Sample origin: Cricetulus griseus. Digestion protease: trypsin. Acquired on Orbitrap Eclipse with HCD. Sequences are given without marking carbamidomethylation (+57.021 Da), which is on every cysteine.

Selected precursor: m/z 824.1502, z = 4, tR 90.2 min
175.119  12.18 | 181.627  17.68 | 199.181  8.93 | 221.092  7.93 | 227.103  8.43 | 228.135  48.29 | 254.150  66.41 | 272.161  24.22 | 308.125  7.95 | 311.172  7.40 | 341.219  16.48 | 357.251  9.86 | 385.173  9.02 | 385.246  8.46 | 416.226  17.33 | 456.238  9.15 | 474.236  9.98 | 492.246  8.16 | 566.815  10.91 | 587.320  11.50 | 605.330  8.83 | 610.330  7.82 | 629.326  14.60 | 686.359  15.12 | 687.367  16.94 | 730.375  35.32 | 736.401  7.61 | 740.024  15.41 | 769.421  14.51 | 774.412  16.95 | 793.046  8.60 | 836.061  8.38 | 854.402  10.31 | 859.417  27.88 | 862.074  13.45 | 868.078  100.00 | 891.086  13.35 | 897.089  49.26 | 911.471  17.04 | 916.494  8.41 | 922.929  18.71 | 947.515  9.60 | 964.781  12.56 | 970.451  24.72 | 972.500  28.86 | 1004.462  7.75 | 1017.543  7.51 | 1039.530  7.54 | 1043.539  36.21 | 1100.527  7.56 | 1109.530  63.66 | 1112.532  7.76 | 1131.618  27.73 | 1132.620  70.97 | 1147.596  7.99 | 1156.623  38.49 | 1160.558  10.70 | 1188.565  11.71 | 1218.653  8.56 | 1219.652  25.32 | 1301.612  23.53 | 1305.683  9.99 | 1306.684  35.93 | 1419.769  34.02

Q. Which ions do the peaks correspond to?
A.
* 175.119 = y1
* 774.412 = y7
* 911.471 = y8
* 456.238 = y8++
* 1039.530 = y9
* 629.326 = y11++
* 854.402 = y15++
* 922.929 = y16++
* 1004.462 = y17++
* 1109.530 = y19++
* 740.024 = y19+++
* 1188.565 = y21++
* 1301.612 = y23++
* 868.078 = y23+++
* 897.089 = y24+++
* 272.161 = b3
* 385.246 = b4
* 605.330 = b6
* 970.451 = b27+++
* 228.135 = y4-NH3++
* 1100.527 = y19-H2O++
* 254.150 = b3-H2O
* 587.320 = b6-H2O
* 357.251 = a4
* 221.092 = internal-GY
* 227.103 = internal-PE
* 308.125 = internal-GYS
* 385.173 = internal-PEGT

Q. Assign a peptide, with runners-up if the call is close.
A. GTLIGYSPEGTPLYHFMGDAFQHSSQSIPR
How sure: very high, 99%
Looks chimeric with: VQLSSPGQLFTALER (2+), giving b3 341.219, y6 736.401, y10 1131.618, y11 1218.653, y12 1305.683